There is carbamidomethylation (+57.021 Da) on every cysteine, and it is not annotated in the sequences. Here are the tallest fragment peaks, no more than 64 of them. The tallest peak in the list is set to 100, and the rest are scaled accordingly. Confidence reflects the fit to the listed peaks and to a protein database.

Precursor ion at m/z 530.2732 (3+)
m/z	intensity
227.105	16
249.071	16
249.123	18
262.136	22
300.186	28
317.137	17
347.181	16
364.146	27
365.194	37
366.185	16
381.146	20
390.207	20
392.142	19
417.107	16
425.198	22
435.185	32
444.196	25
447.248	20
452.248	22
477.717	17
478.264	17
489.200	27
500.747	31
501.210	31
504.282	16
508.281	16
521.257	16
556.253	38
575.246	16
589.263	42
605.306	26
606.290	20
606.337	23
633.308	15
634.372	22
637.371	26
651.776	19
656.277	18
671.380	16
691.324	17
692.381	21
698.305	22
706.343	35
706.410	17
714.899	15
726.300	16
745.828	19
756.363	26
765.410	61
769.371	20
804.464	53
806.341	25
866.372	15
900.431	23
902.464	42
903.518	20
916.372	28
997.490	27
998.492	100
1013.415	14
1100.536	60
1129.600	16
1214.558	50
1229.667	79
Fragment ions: 262.136 y2 +DK, 425.198 y3 +Y, 765.410 y7, 902.464 y8 +H, 508.281 y9++ +I, 1129.600 y10 +N, 671.380 y12++ +IV, 714.899 y13++ +S, 521.257 y4-NH3, 556.253 b5-H2O
Leading candidate: CSIVNIHGAVLYDK 99%
Molecular formula: C70H113N19O21S; Matched intensity: 16%; Backbone bonds with an ion: 8 of 13; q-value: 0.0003; Protein match: Interferon-stimulated gene 20 kDa protein (Isg20, Q9JL16); Position in protein: 28-41; Organism: Mus musculus; Observed mass: 1587.798 Da; Order not fixed by the main ion series: I3-V4, G8-L11, D13-K14

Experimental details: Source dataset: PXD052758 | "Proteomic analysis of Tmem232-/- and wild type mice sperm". The specimen is from Mus musculus. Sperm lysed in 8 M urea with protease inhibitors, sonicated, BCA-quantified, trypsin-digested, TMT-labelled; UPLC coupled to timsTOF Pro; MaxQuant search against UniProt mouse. Sample details: material: sperm from caudal epididymis; time: 8 weeks old; multiplexed genotypes: Tmem232 knockout and wild type. enzyme=trypsin. Instrument used: timsTOF Pro. Multiply charged fragments may be listed at their singly charged m/z, since the data were charge-deconvoluted.